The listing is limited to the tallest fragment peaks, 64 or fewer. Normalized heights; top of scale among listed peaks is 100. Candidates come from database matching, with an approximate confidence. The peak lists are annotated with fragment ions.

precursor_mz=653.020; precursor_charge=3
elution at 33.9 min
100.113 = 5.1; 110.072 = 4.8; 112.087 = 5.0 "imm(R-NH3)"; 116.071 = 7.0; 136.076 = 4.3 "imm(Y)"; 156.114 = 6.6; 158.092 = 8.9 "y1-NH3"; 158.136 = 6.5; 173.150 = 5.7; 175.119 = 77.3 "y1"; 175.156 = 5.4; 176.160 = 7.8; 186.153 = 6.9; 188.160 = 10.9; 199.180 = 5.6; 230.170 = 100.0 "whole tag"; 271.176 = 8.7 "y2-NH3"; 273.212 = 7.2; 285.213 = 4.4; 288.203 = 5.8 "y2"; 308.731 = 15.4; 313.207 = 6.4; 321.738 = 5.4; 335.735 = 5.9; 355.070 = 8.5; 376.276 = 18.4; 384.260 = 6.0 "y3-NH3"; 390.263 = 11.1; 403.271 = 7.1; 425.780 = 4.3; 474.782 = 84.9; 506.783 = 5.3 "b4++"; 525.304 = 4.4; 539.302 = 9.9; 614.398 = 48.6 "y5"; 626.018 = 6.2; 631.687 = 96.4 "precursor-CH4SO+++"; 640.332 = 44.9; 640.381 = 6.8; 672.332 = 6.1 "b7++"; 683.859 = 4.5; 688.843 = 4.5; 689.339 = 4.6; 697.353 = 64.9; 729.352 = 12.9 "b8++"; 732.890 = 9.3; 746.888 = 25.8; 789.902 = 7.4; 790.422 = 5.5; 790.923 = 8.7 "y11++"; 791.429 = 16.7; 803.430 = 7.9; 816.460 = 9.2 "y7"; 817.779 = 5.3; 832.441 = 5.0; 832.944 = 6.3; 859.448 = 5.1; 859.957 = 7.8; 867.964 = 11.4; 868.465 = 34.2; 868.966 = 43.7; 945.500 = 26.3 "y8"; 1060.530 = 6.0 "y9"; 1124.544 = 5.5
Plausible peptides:
* [TMT6plex]-M[Oxidation]K[TMT6plex]YDESDNVLIR, secure
Modifications: a TMT 6/10/11-plex tag on the N-terminus, oxidation on M1 and a TMT 6/10/11-plex tag on K2 | Chemical formula: C79[13C]8H143N19[15N]2O27S | Theoretical neutral mass: 1956.0392 Da | Backbone bonds with an ion: 8 of 11 | Protein: Mitochondrial import inner membrane translocase subunit TIM44 (Timm44, O35857) | Species: Mus musculus | Measured neutral mass: 1956.038 Da

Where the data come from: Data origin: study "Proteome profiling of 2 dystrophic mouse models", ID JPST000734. The biological source of the sample is Mus musculus. The sample: strain: C57BL/6 background; material: tibialis anterior muscle; health: mixed: healthy and Duchenne muscular dystrophy models; multiplexed genotypes: wild type, mdx, mdx52 (3 mice each); fraction: IEF fraction 53. Digestion was done with trypsin. Fragmentation by HCD; spectra measured on Q Exactive.